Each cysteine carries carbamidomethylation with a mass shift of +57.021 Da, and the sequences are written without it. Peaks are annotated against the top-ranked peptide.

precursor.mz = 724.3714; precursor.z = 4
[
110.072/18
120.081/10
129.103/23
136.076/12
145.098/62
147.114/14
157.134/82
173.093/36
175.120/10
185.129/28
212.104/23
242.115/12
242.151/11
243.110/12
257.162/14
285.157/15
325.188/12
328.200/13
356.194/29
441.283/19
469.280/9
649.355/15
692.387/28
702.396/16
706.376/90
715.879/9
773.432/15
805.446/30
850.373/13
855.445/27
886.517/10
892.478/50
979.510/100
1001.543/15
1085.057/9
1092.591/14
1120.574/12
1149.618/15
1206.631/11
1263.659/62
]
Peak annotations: 147.11 y1 +K; 702.40 y7; 773.43 y8 +A; 886.52 y9 +L; 1001.54 y10 +D; 1085.06 y20 2+; 1120.57 y21 2+ +A; 855.45 y24 3+ +PNL; 173.09 b2 +TA; 129.10 y1-H2O; 242.12 b3-H2O; 145.10 a2; 242.15 internal-LAG; 325.19 internal-PNL; 110.07 Imm-H
Sequence: TASAPNLAETEKETAEHLDLAGASSRPK
Posterior probability: 90%
Could also be: -
Calculated monoisotopic mass: 2893.4417 Da
Mass error: +5.1 ppm
Share of listed intensity explained: 29%
Cleavages seen: 9 of 27
Source protein: Liprin-beta-1 (PPFIBP1, Q86W92)
Precursor neutral mass: 2893.456 Da
Residues the ladder does not order: T1-A2, S3-A4, P5-L7, E9-L18, G22-P27

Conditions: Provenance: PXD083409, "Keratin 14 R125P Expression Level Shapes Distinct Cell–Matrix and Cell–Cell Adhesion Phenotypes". The sample originates from Homo sapiens. Sample conditions: material: integrin adhesion complexes from keratinocytes; time: 72 h culture; extract: DTBP-crosslinked integrin adhesion complex isolation, in-gel trypsin digestion. The peptides come from proteins digested with trypsin. Instrument of acquisition: Q Exactive HF.